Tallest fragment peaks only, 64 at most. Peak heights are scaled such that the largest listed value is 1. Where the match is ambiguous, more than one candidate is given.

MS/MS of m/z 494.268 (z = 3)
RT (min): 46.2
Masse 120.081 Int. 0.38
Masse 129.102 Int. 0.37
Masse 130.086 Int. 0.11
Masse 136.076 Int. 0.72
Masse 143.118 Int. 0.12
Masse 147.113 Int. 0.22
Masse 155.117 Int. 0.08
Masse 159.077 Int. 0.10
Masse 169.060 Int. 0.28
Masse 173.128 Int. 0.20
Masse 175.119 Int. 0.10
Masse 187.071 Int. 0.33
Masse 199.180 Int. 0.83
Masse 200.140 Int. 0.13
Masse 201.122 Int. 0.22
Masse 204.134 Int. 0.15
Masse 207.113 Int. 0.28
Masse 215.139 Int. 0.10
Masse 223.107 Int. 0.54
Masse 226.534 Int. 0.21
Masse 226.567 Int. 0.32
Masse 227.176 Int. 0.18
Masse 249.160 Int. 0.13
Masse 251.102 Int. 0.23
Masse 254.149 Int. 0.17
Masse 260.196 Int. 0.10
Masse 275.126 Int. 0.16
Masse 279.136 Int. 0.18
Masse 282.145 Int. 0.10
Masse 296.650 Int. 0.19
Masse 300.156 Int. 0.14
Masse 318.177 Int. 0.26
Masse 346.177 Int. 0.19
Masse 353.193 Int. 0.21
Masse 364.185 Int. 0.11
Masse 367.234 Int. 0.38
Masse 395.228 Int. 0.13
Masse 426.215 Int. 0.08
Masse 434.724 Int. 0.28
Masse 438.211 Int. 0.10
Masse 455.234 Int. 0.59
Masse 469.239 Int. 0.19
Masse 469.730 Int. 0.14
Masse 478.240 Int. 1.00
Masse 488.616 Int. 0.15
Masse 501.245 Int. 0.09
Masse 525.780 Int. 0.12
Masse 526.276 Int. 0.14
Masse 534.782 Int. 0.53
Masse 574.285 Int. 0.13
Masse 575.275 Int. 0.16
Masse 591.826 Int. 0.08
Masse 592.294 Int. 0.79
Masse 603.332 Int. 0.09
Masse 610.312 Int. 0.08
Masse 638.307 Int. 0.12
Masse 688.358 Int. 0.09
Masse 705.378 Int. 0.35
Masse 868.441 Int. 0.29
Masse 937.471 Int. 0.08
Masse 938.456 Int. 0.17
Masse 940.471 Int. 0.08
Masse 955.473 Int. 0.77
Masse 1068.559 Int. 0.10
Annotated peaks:
- y_1 +K, 147.11
- y_2 +G, 204.13
- y_3 +N, 318.18
- y_4 +H, 455.23
- y_5 +H, 592.29
- y_5²⁺, 296.65
- y_6 +I, 705.38
- y_6²⁺, 353.19
- y_7 +Y, 868.44
- y_7²⁺, 434.72
- y_8 +S, 955.47
- y_8²⁺, 478.24
- y_9 +I, 1068.56
- y_9²⁺, 534.78
- b_2 +EG, 187.07
- b_3 +L, 300.16
- y_1-H2O, 129.10
- y_1-NH3, 130.09
- y_4-NH3, 438.21
- y_6-NH3, 688.36
- y_7-NH3²⁺, 426.22
- y_8-H2O, 937.47
- y_8-H2O²⁺, 469.24
- y_8-NH3²⁺, 469.73
- y_9-H2O²⁺, 525.78
- b_2-H2O, 169.06
- b_3-H2O, 282.15
- b_4-H2O, 395.23
- a_2, 159.08
- internal IS-CO, 173.13
- internal LI-CO, 199.18
- internal IS, 201.12
- internal SY-CO, 223.11
- internal LI, 227.18
- internal SY, 251.10
- internal HH, 275.13
- internal ISY-H2O, 346.18
- internal ISY, 364.19
- internal SYIH, 501.25
- imm Y, 136.08
First choice: EGLIISYIHHNGK
Assignment confidence: 0.99
Molecular formula: C67H105N19O19
Explained intensity: 75%
Protein match: Elongation factor Ts (tsf, A0AAE5XDG2)
Species: Fervidobacterium changbaicum
Observed mass: 1479.782 Da
Order taken from the database: E1-G2

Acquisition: The sample was prepared from Fervidobacterium changbaicum. Digestion: trypsin. Source instrument: Orbitrap Exploris 480.